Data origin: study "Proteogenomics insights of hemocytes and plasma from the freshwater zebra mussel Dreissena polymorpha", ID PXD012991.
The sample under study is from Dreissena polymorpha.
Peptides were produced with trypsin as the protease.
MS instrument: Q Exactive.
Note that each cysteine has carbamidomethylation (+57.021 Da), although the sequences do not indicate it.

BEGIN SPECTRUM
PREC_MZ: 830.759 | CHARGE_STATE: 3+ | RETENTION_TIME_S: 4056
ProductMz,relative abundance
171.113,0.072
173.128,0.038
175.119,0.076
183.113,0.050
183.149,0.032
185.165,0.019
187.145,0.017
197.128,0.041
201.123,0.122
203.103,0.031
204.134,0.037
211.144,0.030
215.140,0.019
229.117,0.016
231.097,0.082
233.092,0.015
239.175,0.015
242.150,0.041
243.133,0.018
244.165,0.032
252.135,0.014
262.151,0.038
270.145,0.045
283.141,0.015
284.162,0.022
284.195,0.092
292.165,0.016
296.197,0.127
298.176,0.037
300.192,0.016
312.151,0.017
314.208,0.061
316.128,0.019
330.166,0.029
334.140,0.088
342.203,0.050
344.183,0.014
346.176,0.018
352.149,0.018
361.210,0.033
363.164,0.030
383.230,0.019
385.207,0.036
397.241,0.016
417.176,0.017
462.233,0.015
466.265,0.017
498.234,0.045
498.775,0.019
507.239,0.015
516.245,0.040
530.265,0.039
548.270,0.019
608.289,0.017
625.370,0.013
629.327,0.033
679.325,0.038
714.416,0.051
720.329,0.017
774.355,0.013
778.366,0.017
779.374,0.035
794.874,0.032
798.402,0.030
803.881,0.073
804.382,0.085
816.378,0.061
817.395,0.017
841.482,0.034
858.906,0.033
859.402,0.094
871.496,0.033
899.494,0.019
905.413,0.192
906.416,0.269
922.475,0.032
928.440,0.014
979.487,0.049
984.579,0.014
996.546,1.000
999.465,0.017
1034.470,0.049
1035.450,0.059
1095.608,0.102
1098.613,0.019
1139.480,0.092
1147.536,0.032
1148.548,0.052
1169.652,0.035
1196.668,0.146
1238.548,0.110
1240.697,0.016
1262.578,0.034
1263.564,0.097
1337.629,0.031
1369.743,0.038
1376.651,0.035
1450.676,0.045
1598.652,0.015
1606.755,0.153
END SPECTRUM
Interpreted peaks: 173.128 = a2 | 183.113 = b2-H2O | 201.123 = b2 | 204.134 = y2 | 252.135 = internal PAT-H2O | 270.145 = internal PAT | 296.197 = b3-H2O | 300.192 = internal SLV | 314.208 = b3 | 330.166 = internal VTE | 344.183 = internal TEI | 507.239 = y5 | 608.289 = y6 | 679.325 = y7 | 794.874 = y15-H2O²⁺ | 803.881 = y15²⁺ | 804.382 = y15²⁺ 13C | 816.378 = y8 | 858.906 = y16-H2O²⁺ | 859.402 = y16-NH3²⁺ | 1139.480 = y10 | 1238.548 = y11 | 1606.755 = y15
Suggested sequence: ISLVTEIQPATVVCYHATTSDGK
Chance of being right: 0.99
Backbone bonds with an ion: 10 of 22; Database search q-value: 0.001; From protein: Uncharacterized protein (DPMN_035212, A0A9D4RMP5); Residues: 873-895; Taxon: Dreissena polymorpha; Measured neutral mass: 2489.255 Da; Residues the ladder does not order: I1-S2, V4-Q8, P9-V12, C14-Y15, T19-D21, G22-K23